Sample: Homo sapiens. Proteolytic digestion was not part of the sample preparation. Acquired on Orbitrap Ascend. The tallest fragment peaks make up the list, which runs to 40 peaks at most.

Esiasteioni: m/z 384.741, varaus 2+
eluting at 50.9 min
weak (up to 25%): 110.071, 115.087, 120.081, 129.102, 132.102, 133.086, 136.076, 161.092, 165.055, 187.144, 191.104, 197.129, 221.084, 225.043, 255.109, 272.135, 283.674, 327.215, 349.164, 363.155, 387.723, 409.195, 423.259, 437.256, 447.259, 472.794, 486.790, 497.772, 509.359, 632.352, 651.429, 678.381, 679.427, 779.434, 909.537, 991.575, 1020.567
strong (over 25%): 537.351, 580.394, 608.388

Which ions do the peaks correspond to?
161.092 -> y2, 327.215 -> b3, 537.351 -> b5, 608.388 -> b6, 679.427 -> b7, 509.359 -> a5, 580.394 -> a6, 651.429 -> a7

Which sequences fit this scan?
RLGPLAAA
Certainty: very likely
Not ruled out: none